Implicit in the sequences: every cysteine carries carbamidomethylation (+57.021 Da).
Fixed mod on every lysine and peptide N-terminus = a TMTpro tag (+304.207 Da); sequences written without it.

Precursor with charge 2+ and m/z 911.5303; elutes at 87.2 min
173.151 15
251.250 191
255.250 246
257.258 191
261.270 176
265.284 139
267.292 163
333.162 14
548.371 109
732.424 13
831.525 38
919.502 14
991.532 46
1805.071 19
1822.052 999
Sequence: GLGAESTAPSVPK - 0.90
Modifications: only the fixed ones; Elemental formula: C68[13C]14H138N16[15N]4O25; Calculated mass: 1821.0493 Da; Matched intensity: 51%; Cleavages seen: 3 of 12; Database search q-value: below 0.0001; Protein match: Nucleolar protein 1 (Nop2, G3GUM9); Measured neutral mass: 1821.046 Da
Peak labels: 548.371: y2, 831.525: y5, 732.424: b5, 991.532: b8, 1822.052: precursor

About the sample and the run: Sample origin: Cricetulus griseus. The sample: run type: fraction series; strain: CHO-K1 GS; material: cells; extract: tryptic peptides, high pH reversed-phase fraction; fraction: fraction 3. Proteolytic enzyme: trypsin. Acquired on timsTOF Pro.